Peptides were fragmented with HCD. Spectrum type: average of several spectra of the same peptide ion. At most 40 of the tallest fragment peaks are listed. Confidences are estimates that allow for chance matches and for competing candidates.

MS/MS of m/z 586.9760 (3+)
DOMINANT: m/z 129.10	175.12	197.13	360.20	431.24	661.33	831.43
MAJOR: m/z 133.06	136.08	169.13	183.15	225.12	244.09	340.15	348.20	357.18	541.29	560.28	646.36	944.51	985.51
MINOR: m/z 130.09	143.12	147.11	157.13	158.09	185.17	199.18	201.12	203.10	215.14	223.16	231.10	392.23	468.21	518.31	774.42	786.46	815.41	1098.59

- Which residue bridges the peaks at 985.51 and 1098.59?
  Observed difference: 113.08. Matching residue: leucine or isoleucine (L/I). Residue mass: 113.08.

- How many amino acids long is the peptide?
  Residue count: 17.

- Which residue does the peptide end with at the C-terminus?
  Arginine [R].

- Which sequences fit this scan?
  Q[Gln->pyro-Glu]IDQPLHLGITEAGGAR (99%)

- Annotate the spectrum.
  158.09 → y1-NH3
175.12 → y1
197.13 → a2
203.10 → internal TE-CO
215.14 → internal IT
225.12 → b2
231.10 → internal TE
244.09 → internal DQ
340.15 → b3
348.20 → internal PLH
357.18 → internal IDQ
360.20 → y4
431.24 → y5
468.21 → b4
518.31 → internal PLHLG
541.29 → y11^2+
560.28 → y6
646.36 → y13^2+
661.33 → y7
774.42 → y8
815.41 → b7
831.43 → y9
944.51 → y10
985.51 → b9
1098.59 → b10

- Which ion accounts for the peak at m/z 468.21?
  The ion b4 gives the peak at m/z 468.21; it corresponds to the first 4 residues (QIDQ), charge 1+.

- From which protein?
  4-hydroxy-3-methylbut-2-en-1-yl diphosphate synthase (flavodoxin) (ispG, P62620), residues 198 to 214.